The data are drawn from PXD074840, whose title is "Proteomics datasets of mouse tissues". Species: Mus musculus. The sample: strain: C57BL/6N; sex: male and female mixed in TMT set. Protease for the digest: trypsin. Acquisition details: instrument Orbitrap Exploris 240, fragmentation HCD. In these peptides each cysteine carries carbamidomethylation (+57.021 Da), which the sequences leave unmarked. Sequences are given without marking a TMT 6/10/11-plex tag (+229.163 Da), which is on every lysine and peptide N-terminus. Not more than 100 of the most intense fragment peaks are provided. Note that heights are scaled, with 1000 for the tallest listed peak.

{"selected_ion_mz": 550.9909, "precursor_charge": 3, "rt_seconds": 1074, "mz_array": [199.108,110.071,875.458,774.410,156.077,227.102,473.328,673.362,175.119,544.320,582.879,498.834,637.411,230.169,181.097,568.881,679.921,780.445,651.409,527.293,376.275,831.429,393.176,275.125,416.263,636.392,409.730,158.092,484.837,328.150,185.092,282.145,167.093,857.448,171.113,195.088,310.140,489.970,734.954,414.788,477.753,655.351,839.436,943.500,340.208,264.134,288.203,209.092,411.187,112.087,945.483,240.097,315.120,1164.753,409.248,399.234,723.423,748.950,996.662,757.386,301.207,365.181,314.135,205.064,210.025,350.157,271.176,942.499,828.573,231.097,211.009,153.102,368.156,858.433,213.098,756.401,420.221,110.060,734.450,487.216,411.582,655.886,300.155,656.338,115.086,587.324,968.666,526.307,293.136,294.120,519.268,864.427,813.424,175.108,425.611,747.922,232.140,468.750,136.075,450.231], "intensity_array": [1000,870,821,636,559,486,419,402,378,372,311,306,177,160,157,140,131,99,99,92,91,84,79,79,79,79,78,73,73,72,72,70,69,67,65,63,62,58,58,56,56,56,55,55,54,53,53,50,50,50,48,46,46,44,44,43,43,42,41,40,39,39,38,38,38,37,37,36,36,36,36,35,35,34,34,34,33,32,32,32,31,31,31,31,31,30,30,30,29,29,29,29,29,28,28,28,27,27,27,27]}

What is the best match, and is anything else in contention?
ALKGPAPAHGHH [almost certain, 99%]

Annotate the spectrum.
H immonium 110.07
y1 156.08
b8^2 582.88
b6^2 498.83
whole tag 230.17
b10^2 679.92
b9^2 651.41
y2-18 275.13
b4^2 414.79
b8 1164.75
b6 996.66
b1 301.21
y3 350.16
b4 828.57
y4 487.22
a6 968.67
y2 293.14

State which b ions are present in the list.
b1, b4, b6, b8, b9 and b10.

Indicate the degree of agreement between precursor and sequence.
Taking 550.9913 as the calculated m/z, the error equals -0.7 ppm.

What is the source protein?
ATP synthase F(0) complex subunit j, mitochondrial (Atp5mj, P56379), residues 47 to 58.